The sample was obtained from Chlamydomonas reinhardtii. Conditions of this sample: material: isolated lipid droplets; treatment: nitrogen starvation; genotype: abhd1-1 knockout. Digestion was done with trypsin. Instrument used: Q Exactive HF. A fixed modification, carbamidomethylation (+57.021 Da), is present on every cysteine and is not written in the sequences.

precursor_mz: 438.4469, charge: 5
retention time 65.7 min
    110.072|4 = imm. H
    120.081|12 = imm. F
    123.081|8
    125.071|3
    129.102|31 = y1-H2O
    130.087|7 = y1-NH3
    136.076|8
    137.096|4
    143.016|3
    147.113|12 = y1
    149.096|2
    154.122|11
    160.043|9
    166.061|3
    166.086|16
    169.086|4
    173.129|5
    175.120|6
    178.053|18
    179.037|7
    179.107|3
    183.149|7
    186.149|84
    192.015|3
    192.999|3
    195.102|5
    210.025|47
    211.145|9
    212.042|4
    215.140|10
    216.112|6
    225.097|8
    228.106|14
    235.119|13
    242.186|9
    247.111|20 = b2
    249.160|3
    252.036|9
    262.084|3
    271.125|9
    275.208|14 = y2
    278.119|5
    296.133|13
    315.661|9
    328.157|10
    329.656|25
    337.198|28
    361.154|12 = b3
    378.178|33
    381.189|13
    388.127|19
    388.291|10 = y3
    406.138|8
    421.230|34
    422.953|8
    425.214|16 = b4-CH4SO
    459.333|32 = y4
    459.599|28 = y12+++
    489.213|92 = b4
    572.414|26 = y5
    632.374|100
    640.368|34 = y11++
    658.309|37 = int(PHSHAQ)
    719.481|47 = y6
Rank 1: VM(+15.99)NQPLLPHSHAQFLALKK 0.99
Modifications: oxidation on M2 | Elemental formula: C100H162N28O25S | Theoretical neutral mass: 2187.1987 Da | Matched intensity: 40% | Cleavages seen: 11 of 18 | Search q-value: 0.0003 | Protein: Phospholipid/glycerol acyltransferase domain-containing protein (CHLRE_05g248150v5, A0A2K3DS05) | Location: 318-336 | Species: Chlamydomonas reinhardtii | Neutral mass: 2187.198 Da | Residues the ladder does not order: V1-M2, P5-L7, H9-Q13